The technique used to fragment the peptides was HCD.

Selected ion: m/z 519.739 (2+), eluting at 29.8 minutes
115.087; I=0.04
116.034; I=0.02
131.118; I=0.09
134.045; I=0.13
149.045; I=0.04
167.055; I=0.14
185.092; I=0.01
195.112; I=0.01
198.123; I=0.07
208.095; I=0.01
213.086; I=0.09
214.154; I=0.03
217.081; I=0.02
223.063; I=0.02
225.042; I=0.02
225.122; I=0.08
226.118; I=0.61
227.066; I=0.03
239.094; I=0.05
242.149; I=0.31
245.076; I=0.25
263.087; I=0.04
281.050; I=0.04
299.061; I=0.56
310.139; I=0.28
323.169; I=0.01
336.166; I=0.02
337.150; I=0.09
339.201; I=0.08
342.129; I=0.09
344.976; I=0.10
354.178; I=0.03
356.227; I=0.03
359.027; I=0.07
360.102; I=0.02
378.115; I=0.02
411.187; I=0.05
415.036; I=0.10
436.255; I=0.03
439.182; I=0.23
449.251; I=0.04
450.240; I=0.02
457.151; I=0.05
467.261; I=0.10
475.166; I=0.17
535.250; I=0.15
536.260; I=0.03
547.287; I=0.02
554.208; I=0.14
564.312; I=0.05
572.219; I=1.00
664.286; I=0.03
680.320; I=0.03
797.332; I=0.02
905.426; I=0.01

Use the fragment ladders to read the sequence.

Converting the precursor at m/z 519.739 (2+) to neutral mass gives 1037.463 Da.

y series, C-terminal end first, starting from the mass of water plus a proton (19.018):
y1 134.045: +115.027 = D
y2 263.087: +129.042 = E
y3 378.115: +115.028 = D
y4 475.166: +97.051 = P
y5 572.219: +97.053 = P
y7 797.332: +225.113 = a gap that could be P + Q
From the last y ion up to MH+: 241.14 = a gap that could be L/I + Q

Start at 1.007 (a proton) and follow the b series from the N-terminus:
b2 242.149: +241.142 = a gap that could be L/I + Q
b3 339.201: +97.052 = P
b4 467.261: +128.060 = Q
b5 564.312: +97.051 = P
b ion 905.426: +341.114 = a gap, left open
MH+ - H2O - last b ion: 115.03 = D

The steps fix <gap 241.142>PQPPDED, where a mass stands for residues that they leave open.

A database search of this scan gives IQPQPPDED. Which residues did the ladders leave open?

241.142 Da is IQ, whose residues add up to 241.143.
Whole peptide: calculated 1037.467 Da, measured 1037.463.

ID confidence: high, 99%
Fragment ions: y1 +D 134.05; y2 +E 263.09; y3 +D 378.12; y4 +P 475.17; y5 +P 572.22; y7 +PQ 797.33; b2 +IQ 242.15; b3 +P 339.20; b4 +Q 467.26; b5 +P 564.31; b8 +PDE 905.43; y1-H2O 116.03; y2-H2O 245.08; y3-H2O 360.10; y4-H2O 457.15; y5-H2O 554.21; b2-NH3 225.12; b4-H2O 449.25; b5-NH3 547.29; a2 214.15; internal PD-CO 185.09; internal PP 195.11; internal QP-CO 198.12; internal PD 213.09; internal QP 226.12; internal PPD 310.14; internal PQP 323.17; internal PDE 342.13; internal QPQ 354.18; internal PPDE 439.18; internal PQPPD 535.25